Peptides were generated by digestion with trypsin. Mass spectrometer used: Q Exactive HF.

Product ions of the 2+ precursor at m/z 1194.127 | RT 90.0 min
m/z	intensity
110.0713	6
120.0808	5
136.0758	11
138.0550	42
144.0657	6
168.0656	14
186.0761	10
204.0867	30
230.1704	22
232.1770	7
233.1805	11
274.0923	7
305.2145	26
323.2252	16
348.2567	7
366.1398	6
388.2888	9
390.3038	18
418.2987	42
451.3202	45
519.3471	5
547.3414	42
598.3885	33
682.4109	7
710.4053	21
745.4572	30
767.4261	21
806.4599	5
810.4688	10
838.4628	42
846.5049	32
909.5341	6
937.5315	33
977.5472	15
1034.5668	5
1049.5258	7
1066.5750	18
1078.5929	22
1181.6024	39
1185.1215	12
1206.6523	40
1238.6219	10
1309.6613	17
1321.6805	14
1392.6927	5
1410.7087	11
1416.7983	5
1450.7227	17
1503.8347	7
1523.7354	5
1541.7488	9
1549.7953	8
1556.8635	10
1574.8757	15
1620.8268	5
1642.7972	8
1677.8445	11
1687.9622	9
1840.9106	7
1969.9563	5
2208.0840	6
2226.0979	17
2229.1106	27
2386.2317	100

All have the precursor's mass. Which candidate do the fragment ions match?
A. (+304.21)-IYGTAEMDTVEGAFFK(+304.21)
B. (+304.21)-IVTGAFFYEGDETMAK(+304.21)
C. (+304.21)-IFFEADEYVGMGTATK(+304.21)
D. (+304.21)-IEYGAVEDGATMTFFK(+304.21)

Select D ((+304.21)-IEYGAVEDGATMTFFK(+304.21)).

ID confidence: 99%
Matched peaks: F immonium = 120.0808; Y immonium = 136.0758; tag ion = 305.2145; a1 = 390.3038; b1 = 418.2987; y1 = 451.3202; a2 = 519.3471; b2 = 547.3414; y2 = 598.3885; a3 = 682.4109; b3 = 710.4053; y3 = 745.4572; b4 = 767.4261; a5 = 810.4688; b5 = 838.4628; y4 = 846.5049; a6 = 909.5341; b6 = 937.5315; y5 = 977.5472; b7 = 1066.5750; y6 = 1078.5929; b8 = 1181.6024; precursor-H2O++ = 1185.1215; y8 = 1206.6523; b9 = 1238.6219; b10 = 1309.6613; y9 = 1321.6805; b11-H2O = 1392.6927; b11 = 1410.7087; y10 = 1450.7227; b12-H2O = 1523.7354; b12 = 1541.7488; y11 = 1549.7953; y12 = 1620.8268; b13 = 1642.7972; y13 = 1677.8445; y14 = 1840.9106; y15 = 1969.9563